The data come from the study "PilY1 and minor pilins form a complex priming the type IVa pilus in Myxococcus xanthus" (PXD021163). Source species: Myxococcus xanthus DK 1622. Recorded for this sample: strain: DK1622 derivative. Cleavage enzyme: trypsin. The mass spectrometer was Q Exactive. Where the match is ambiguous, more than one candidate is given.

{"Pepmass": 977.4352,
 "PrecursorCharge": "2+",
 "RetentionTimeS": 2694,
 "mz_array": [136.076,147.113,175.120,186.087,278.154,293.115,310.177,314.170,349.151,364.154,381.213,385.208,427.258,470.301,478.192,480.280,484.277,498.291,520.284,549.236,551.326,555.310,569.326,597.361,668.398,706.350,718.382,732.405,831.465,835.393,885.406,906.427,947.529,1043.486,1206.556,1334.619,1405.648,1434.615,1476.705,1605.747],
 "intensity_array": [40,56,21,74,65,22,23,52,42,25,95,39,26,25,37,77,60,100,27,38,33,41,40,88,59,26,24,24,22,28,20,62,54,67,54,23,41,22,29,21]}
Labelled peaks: 147.113 y1 +K | 278.154 y2 +M | 520.284 y4 +EL | 706.350 y6 +AD | 835.393 y7 +E | 906.427 y8 +A | 1043.486 y9 +H | 1206.556 y10 +Y | 1334.619 y11 +Q | 1405.648 y12 +A | 1476.705 y13 +A | 1605.747 y14 +E | 186.087 b2 +AN | 349.151 b3 +Y | 478.192 b4 +E | 549.236 b5 +A | 1434.615 b13 | 293.115 int YE | 364.154 int YEA | 136.076 immonium Y
Best match: ANYEAAQYHAEADELMK
P(correct): 99%
Modified residues: none | Theoretical neutral mass: 1952.8574 Da | Mass error: -0.8 ppm | Explained intensity: 46% | Bonds covered: 13 of 16 | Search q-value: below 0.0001 | Species: Myxococcus xanthus | Observed mass: 1952.856 Da